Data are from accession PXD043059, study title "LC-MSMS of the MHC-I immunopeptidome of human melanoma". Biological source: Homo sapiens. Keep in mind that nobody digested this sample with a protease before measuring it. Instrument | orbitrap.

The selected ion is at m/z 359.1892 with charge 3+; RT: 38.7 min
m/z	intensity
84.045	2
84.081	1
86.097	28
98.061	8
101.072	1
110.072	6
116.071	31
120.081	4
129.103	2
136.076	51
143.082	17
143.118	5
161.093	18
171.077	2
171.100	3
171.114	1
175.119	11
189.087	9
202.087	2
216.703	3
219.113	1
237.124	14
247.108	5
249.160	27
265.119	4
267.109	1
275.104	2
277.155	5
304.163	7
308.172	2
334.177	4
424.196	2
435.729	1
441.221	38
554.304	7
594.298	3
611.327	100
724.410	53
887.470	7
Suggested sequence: STYLGIHER 0.99
Calculated mass: 1074.5458 Da | Matched intensity: 85% | Bonds covered: 7 of 8 | Species: Homo sapiens | Order taken from the database: S1-T2
Explained peaks: y1 at 175.119, y2 at 304.163, y3 at 441.221, y4 at 554.304, y5 at 611.327, y6 at 724.410, y7 at 887.470, b2 at 189.087, y3-NH3 at 424.196, y5-NH3 at 594.298, y7-NH3^2+ at 435.729, b2-H2O at 171.077, a2 at 161.093, int. LG-CO at 143.118, int. LG at 171.114, int. TY-CO at 237.124, int. TY-H2O at 247.108, int. YL-CO at 249.160, int. TY at 265.119, int. HE at 267.109, int. YL at 277.155, int. GIH at 308.172, int. YLG at 334.177, imm E-H2O at 84.045, imm L/I at 86.097, imm H at 110.072, imm Y at 136.076